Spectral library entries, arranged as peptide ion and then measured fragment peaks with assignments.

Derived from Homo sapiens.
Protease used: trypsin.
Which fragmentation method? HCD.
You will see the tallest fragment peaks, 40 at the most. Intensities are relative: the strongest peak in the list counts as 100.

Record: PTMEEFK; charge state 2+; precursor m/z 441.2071
110.072	6%
120.081	10% <imm F>
129.102	30% <y1-H2O>
130.086	16% <y1-NH3>
136.076	14%
147.113	26% <y1>
171.113	46% <a2>
181.097	10% <b2-H2O>
199.108	38% <b2>
207.113	12%
233.095	7% <int(TM)>
235.108	12%
235.144	7%
246.181	4%
259.092	6% <int(EE)>
261.090	8% <int(ME)>
276.170	10% <y2-H2O>
294.181	78% <y2>
312.138	7% <b3-H2O>
347.229	4%
390.133	15% <int(MEE)>
400.162	6%
405.214	13% <y3-H2O>
423.224	11% <y3>
448.276	11%
459.190	9% <b4>
491.181	5% <int(TMEE)>
499.229	5%
534.255	6% <y4-H2O>
552.268	16% <y4>
570.223	5% <b5-H2O>
588.233	18% <b5>
614.257	6%
646.350	7%
665.351	5%
683.306	80% <y5>
685.305	5%
766.342	7% <y6-H2O>
784.354	100% <y6>
794.338	18%
Reliability: 0.99